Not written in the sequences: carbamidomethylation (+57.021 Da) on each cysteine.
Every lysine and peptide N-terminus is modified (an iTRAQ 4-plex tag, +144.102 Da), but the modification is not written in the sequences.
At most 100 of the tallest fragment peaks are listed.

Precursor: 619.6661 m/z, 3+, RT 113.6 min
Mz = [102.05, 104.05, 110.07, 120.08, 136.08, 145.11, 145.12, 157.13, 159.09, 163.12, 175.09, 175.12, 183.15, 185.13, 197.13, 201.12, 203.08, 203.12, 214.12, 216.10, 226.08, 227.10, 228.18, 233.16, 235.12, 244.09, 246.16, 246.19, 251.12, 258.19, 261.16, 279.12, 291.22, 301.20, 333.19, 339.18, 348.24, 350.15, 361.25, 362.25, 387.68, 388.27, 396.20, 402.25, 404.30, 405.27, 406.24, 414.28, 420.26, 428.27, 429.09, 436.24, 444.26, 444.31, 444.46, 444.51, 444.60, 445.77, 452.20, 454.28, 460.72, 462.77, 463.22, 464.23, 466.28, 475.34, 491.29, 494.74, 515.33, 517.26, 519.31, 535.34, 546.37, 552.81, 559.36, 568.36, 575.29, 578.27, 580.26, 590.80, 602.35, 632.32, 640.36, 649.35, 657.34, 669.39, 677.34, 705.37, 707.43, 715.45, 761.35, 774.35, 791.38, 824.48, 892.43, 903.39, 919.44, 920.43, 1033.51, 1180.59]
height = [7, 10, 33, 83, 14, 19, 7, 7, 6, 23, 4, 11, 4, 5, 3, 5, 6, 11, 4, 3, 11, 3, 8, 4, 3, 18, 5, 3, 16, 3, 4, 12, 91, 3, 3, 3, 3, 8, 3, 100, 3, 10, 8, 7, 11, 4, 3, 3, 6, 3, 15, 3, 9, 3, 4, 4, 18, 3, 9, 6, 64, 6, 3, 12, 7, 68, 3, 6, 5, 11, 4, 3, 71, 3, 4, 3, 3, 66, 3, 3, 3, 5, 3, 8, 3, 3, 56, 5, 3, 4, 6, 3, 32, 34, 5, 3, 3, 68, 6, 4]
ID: TSMNVNEIFMAIAK - moderate, 70% / TAM[Oxidation]NVNEIFMAIAK - very low, 25%
The fragments do not clearly separate these candidates.
Annotation (best match): {"362.25": "y(2)", "291.22": "y(1)", "120.08": "imm. F", "546.37": "y(4)", "920.43": "b(7)", "475.34": "y(3)", "578.27": "b(4)", "677.34": "b(5)", "824.48": "y(6)", "791.38": "b(6)", "145.11": "intact tag", "244.09": "int(NE)", "251.12": "int(FM-CO)", "279.12": "int(FM)", "464.23": "b(3)", "226.08": "int(NE-H2O)", "104.05": "imm. M", "649.35": "a(5)", "350.15": "int(FMA)", "102.05": "imm. E", "157.13": "int(AI-CO)", "1033.51": "b(8)", "203.08": "int(MA)", "246.16": "b(1)", "892.43": "a(7)", "185.13": "int(AI)", "233.16": "int(IF-CO)", "1180.59": "b(9)", "261.16": "int(IF)", "214.12": "int(NV)", "175.09": "int(MA-CO)", "216.10": "int(NE-CO)", "436.24": "a(3)", "640.36": "y(10)^2+", "333.19": "b(2)", "774.35": "b(6)-NH3"}

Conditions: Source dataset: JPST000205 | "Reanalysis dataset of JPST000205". The biological material was derived from Homo sapiens. Sample details: strain: HCT116; material: cells; health: colorectal cancer; itraq mix: metastatic clone (116, 117) vs non-metastatic parent clone (114, 115). Digestion: trypsin. Spectra were acquired on LTQ Orbitrap Velos.